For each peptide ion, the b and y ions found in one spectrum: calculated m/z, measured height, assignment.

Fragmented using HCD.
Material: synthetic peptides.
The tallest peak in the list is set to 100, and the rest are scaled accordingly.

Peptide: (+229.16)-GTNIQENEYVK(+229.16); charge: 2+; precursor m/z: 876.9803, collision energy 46
287.192	27	b1
376.276	40	y1
388.239	31	b2
475.344	14	y2
502.282	100	b3
615.366	25	b4
638.407	9	y3
743.425	19	b5
767.450	3	y4
872.468	10	b6
881.493	3	y5
986.510	9	b7
1010.536	1	y6
1115.553	4	b8

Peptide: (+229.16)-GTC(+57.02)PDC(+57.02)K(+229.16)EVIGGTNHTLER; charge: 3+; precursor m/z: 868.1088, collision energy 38
175.119	100	y1
287.192	27	b1
304.162	10	y2
388.239	24	b2
417.246	12	y3
518.293	16	y4
548.270	33	b3
549.289	8	y10^2
639.323	7	b7^2
655.352	11	y5
703.844	42	b8^2
753.378	13	b9^2
760.350	46	b5
769.395	9	y6
809.920	8	b10^2
866.942	7	b12^2
920.380	6	b6
927.464	10	y8
974.487	8	b14^2
984.486	27	y9
1097.570	22	y10
1196.638	14	y11
1214.604	6	b18^2
1325.681	9	y12

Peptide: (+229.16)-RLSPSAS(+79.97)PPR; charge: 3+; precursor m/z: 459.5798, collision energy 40
175.119	100	y1
193.639	28	b1^2
250.181	7	b2^2
272.172	21	y2
293.697	19	b3^2
342.224	4	b4^2
369.224	91	y3
385.740	46	b5^2
421.258	30	b6^2
586.387	3	b3
770.472	8	b5

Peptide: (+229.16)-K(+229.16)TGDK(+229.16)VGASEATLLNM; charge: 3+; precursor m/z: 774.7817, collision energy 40
150.058	17	y1
264.101	31	y2
294.218	5	b1^2
344.742	3	b2^2
373.252	1	b3^2
377.185	3	y3
430.766	32	b4^2
587.428	17	b1
609.395	19	b5^2
658.929	21	b6^2
687.440	18	b7^2
722.958	23	b8^2
745.497	1	b3
766.474	27	b9^2
830.995	100	b10^2
860.524	42	b4
866.514	75	b11^2
917.038	44	b12^2
973.580	12	b13^2

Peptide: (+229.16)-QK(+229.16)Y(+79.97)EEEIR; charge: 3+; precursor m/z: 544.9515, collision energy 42
175.119	89	y1
288.203	100	y2
358.247	18	b2^2
417.246	11	y3
479.762	7	b3^2
544.283	17	b4^2
546.288	13	y4
608.804	32	b5^2
638.313	5	y7^2
673.326	36	b6^2
675.331	6	y5
729.868	15	b7^2
918.360	3	y6

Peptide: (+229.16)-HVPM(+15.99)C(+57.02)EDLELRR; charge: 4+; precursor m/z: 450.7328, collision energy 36
175.119	22	y1
184.118	8	b1^2
222.656	20	y3^2
233.652	2	b2^2
282.179	4	b3^2
287.177	1	y4^2
343.719	38	y5^2
355.696	3	b4^2
367.229	100	b1
401.233	8	y6^2
444.304	4	y3
445.545	10	y10^3
465.754	7	y7^2
466.298	43	b2
545.769	32	y8^2
557.747	2	b7^2
619.287	8	y9^2
667.813	3	y10^2
686.431	4	y5
801.458	1	y6
999.459	1	b6